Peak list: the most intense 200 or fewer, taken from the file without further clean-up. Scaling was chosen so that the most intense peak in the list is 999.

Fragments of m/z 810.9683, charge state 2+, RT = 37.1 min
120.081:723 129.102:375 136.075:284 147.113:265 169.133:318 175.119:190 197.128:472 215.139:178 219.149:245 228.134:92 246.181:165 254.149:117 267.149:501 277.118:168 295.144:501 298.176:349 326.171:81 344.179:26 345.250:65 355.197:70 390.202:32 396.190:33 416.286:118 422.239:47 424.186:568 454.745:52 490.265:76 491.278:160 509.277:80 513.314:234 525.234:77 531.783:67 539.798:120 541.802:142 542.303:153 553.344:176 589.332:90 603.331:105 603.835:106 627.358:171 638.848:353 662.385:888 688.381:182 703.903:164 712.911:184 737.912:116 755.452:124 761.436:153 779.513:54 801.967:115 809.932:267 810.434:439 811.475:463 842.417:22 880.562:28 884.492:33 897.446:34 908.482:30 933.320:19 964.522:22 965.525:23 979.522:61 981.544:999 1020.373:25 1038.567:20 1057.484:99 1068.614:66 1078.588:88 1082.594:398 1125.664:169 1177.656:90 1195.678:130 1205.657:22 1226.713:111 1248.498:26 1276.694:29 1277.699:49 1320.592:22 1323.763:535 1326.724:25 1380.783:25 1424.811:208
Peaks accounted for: 147.113 y1 +K; 246.181 y2 +V; 345.250 y3 +V; 416.286 y4 +A; 553.344 y5 +H; 779.513 y7 +IL; 880.562 y8 +T; 1125.664 y11 +GST; 1226.713 y12 +T; 1323.763 y13 +P; 662.385 y13++; 1424.811 y14 +T; 712.911 y14++; 761.436 y15++ +P; 197.128 b2 +VP; 298.176 b3 +T; 842.417 b9; 1205.657 b12 +ILH; 603.331 b12++; 1276.694 b13 +A; 638.848 b13++; 688.381 b14++ +V; 737.912 b15++ +V; 129.102 y1-H2O; 703.903 y14-H2O++; 169.133 a2; 1177.656 a12; 801.967 prec-H2O++; 215.139 int TI; 603.835 b12++ isotope
Potential peptides:
1) VPTPTGSTTILHAVVK (99%)
Modified residues: none | Share of listed intensity explained: 42% | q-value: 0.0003 | Observed mass: 1619.922 Da | Order not shown by the fragments: G6-T8
Probably mixed in: FFEITPEKNPQLR, charge 2, m/z 809.93; its peaks: 175.119 y1; 295.144 b2; 424.186 b3; 513.314 y4; 627.358 y5; 755.452 y6; 884.492 y7; 981.544 y8; 1082.594 y9; 1195.678 y10

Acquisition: Peptides were generated by digestion with trypsin. Recorded on Q Exactive HF.